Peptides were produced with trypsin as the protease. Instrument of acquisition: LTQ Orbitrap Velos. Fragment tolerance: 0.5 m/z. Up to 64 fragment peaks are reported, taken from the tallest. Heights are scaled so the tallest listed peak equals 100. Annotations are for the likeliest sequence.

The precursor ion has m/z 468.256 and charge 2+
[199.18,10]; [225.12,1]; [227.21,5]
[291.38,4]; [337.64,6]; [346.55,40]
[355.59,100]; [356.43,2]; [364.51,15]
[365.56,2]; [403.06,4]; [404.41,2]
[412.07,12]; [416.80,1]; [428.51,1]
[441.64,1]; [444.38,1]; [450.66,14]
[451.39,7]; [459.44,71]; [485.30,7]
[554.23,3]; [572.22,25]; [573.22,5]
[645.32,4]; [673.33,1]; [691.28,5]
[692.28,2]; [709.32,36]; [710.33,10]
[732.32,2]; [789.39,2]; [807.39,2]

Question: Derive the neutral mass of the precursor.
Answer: 934.497 Da, i.e. (m/z − 1.00728) × 2.

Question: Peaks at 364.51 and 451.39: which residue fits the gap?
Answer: Between the peaks lies a gap of 86.88, matching serine (S), for which the residue mass is 87.03.

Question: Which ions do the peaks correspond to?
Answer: 199.18 is a_2, 227.21 is b_2, 291.38 is y_3, 355.59 is y_7 2+, 364.51 is b_3, 365.56 is b_3 13C, 412.07 is y_8 2+, 451.39 is b_4, 459.44 is parent-H2O 2+, 485.30 is y_5, 554.23 is y_6-H2O, 572.22 is y_6, 573.22 is y_6 13C, 645.32 is b_6, 691.28 is y_7-H2O, 709.32 is y_7, 710.33 is y_7 13C, 789.39 is b_8

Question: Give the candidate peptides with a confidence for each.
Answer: IIHSGHSGK
Match confidence: 99%

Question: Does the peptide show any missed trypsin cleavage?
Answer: The peptide contains none.

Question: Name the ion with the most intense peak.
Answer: m/z 355.59 is identified as y_7 2+, representing the last 7 residues (HSGHSGK), charge 2+.